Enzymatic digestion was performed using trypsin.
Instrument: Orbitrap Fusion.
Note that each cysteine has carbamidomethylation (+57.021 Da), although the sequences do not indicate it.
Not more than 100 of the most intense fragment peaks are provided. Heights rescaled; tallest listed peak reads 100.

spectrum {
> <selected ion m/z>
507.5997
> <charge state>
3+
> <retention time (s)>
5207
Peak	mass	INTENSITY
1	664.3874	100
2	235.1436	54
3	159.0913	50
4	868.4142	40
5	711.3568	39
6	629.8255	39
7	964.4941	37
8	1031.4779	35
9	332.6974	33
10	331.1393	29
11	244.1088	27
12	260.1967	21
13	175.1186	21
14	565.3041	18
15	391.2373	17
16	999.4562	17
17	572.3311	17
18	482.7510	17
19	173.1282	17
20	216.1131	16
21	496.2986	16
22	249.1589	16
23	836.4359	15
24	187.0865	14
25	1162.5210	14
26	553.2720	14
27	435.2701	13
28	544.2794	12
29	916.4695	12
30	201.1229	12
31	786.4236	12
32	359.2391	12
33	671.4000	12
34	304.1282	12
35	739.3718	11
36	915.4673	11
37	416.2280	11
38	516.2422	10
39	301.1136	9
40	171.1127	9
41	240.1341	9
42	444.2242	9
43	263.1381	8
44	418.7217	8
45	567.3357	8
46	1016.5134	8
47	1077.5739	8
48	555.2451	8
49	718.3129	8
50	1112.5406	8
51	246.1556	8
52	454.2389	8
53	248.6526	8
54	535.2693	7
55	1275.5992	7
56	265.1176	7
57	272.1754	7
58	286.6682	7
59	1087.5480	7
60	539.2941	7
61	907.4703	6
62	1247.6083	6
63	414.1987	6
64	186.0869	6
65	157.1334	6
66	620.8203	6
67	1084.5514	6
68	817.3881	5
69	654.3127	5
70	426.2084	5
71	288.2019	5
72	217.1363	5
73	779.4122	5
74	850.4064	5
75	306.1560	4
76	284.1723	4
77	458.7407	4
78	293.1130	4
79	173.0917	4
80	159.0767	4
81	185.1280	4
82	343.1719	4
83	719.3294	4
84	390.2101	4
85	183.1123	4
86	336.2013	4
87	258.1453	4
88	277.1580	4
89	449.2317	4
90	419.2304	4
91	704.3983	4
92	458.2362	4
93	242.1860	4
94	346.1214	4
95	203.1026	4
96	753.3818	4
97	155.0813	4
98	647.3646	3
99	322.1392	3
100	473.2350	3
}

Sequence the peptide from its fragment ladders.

Neutral precursor mass: 1519.777 Da, from m/z 507.5997 at charge 3+.

y-ion ladder, read starting at the C-terminus, from H2O plus a proton (19.018):
y1 175.1186: +156.1008 = R
y2 246.1556: +71.0370 = A
y3 359.2391: +113.0835 = L/I
y4 496.2986: +137.0595 = H
y5 567.3357: +71.0371 = A
y6 664.3874: +97.0517 = P
y7 779.4122: +115.0248 = D
y8 836.4359: +57.0237 = G
y9 907.4703: +71.0344 = A
y10 964.4941: +57.0238 = G
y11 1077.5739: +113.0798 = L/I
Beyond the last y ion, up to the whole peptide (MH+): 443.21 = a gap of unknown composition

The b series goes from the N-terminus, and its starting value is a proton (1.007):
b2 201.1229: +200.1156 = a gap that fits L/I + S, or T + V (order open)
b3 258.1453: +57.0224 = G
b4 444.2242: +186.0789 = W

These steps get as far as [200.1156]GWLGAGDPAHLAR, leaving the gaps open. I and L are not distinguished.

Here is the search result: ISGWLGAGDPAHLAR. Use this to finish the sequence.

- IS: calculated 200.116, observed 200.1156
The peptide's calculated mass is 1519.790 Da.

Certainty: probable, 90%
Peak identities: immonium W (159.0913), a2 (173.1282), y1 (175.1186), b2-18 (183.1123), GAG internal (186.0869), b2 (201.1229), b3-18 (240.1341), y2 (246.1556), y4^2 (248.6526), b3 (258.1453), y5^2 (284.1723), GAGD internal (301.1136), PAH internal (306.1560), SGW internal (331.1393), y6^2 (332.6974), y3 (359.2391), y7^2 (390.2101), a4 (416.2280), y8^2 (418.7217), b4-18 (426.2084), b4 (444.2242), y9^2 (454.2389), y10^2 (482.7510), y4 (496.2986), y11^2 (539.2941), y5 (567.3357), y6-17 (647.3646), y6 (664.3874), y7 (779.4122), y8 (836.4359), y9 (907.4703), y10 (964.4941), y11 (1077.5739)
Probable second peptide in the scan: GTYLATEDVHFIR/3 at m/z 507.93, with b2 (159.0767), y2 (288.2019), b3 (322.1392), y3 (435.2701), y4 (572.3311), y5 (671.4000), y6 (786.4236), y7 (915.4673), y8 (1016.5134), y9 (1087.5480)